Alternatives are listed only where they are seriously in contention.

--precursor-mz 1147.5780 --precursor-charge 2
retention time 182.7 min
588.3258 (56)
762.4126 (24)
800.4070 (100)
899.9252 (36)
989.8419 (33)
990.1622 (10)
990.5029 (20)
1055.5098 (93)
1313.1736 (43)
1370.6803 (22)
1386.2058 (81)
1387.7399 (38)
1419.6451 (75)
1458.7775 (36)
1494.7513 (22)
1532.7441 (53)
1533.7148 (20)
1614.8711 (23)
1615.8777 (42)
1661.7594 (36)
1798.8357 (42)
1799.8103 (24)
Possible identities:
- LAPTIHELGC(cam)SAMLPDWQVR (90%)
Modifications: carbamidomethylation on C10 | Elemental formula: C101H160N28O29S2 | Calculated monoisotopic mass: 2293.1347 Da | Share of listed intensity explained: 58% | Bond coverage: 7 of 19 | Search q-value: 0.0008 | Protein match: Transposase (PP_1865, Q877V8) | Location: 91-110 | Order not fixed by the main ion series: L1-A2, P3-I5, G9-L14, P15-D16, W17-R20
What each peak is:
588.3258: y4
762.4126: b7
800.4070: y6
899.9252: y15²⁺
1055.5098: y18²⁺
1419.6451: y12
1494.7513: b14
1532.7441: y13
1661.7594: y14
1798.8357: y15

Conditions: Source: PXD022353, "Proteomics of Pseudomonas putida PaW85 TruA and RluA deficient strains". The sample was sourced from Pseudomonas putida KT2440. The sample: strain: PaW85 (KT2440 isogenic); material: whole cells; genotype: rluA deletion; medium: M9 glucose + casamino acids; time: mid-log phase. enzyme=trypsin. Measurements were performed with LTQ Orbitrap XL as the instrument.